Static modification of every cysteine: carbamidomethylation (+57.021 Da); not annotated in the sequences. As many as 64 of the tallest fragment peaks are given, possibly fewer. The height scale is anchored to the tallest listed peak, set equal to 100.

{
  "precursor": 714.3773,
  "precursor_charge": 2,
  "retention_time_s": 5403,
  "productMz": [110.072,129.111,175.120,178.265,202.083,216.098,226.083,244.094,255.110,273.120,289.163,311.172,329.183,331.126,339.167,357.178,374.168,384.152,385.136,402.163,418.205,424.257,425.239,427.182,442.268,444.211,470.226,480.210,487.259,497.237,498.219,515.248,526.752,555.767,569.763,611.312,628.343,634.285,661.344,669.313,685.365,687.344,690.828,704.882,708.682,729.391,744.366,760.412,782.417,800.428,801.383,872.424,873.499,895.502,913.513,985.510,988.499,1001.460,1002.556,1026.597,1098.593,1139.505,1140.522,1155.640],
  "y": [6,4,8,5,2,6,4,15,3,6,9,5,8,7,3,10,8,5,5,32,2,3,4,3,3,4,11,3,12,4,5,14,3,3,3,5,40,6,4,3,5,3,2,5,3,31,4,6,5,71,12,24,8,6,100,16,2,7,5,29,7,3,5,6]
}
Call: ASNEIIATPIENR [99%]
Formula: C60H102N18O22; Calculated monoisotopic mass: 1426.7416 Da; Precursor error: -1.1 ppm; Neutral mass: 1426.740 Da; Residues whose order the peaks leave open: A1-N3, I6-A7, T8-I10
Fragment annotation:
175.120  y1
202.083  internal SN
216.098  internal NE-28
226.083  internal NE-18
244.094  internal NE
255.110  b3-18
273.120  b3
289.163  y2
331.126  internal SNE
339.167  internal NEI-18
357.178  internal NEI
374.168  a4
384.152  b4-18
385.136  b4-17
402.163  b4
418.205  y3
444.211  internal SNEI
497.237  b5-18
498.219  b5-17
515.248  b5
729.391  y6
895.502  y8-18
913.513  y8
1026.597  y9
1155.640  y10

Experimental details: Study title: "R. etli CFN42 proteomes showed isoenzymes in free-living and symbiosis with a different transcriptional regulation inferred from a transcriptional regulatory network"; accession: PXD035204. Sampled organism(s): Rhizobium etli CFN 42. The sample: strain: CFN42; material: free-living cells; setting: free-living culture; time: 6 h growth; medium: minimal medium with ammonium chloride and succinate. The proteins were cleaved with trypsin. Run on LTQ, fragmented with HCD.